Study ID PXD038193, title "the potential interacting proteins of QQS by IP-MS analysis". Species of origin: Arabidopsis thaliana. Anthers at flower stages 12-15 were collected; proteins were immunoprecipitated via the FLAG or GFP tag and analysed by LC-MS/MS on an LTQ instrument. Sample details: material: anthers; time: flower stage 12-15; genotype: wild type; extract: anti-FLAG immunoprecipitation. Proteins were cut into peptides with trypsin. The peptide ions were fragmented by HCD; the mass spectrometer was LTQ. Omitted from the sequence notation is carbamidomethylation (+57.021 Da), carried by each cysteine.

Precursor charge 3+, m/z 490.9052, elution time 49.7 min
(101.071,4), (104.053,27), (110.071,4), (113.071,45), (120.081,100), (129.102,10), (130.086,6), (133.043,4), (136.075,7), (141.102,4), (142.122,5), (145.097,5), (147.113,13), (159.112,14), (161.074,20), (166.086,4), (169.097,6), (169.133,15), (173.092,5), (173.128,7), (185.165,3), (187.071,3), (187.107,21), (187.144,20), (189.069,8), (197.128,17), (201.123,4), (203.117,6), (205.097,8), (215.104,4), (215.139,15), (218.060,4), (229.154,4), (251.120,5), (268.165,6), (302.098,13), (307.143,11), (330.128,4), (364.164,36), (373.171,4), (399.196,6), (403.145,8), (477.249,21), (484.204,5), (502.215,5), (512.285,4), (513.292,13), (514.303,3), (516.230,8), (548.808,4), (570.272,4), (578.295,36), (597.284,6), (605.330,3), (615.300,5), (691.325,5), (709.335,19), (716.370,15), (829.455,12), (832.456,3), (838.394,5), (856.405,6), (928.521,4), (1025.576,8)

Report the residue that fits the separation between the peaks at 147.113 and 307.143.
The peaks are 160.030 apart, matching cysteine (C) with carbamidomethylation with residue mass 160.031.

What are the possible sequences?
1) LTADDVFMTLGCK [99%]

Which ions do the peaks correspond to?
104.053 (immonium M) | 120.081 (immonium F) | 129.102 (y1-H2O+) | 130.086 (y1-NH3+) | 133.043 (immonium C(cam)) | 145.097 (int TA-CO) | 147.113 (y1+) | 173.092 (int TA) | 187.071 (int AD) | 187.107 (int DV-CO) | 187.144 (a2+) | 197.128 (b2-H2O+) | 215.104 (int DV) | 215.139 (b2+) | 218.060 (int GC) | 268.165 (b3-H2O+) | 302.098 (int ADD) | 307.143 (y2+) | 330.128 (int DDV) | 364.164 (y3+) | 403.145 (int TADD) | 477.249 (y4+) | 516.230 (b5+) | 578.295 (y5+) | 597.284 (b6-H2O+) | 615.300 (b6+) | 691.325 (y6-H2O+) | 709.335 (y6+) | 838.394 (y7-H2O+) | 856.405 (y7+)

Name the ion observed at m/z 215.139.
The m/z 215.139 peak is b2+, meaning the first 2 residues (LT), charge 1+.

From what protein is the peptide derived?
Cystine lyase CORI3 (CORI3, Q9SUR6), residues 98 to 110 (other genes whose proteins hold it: 1).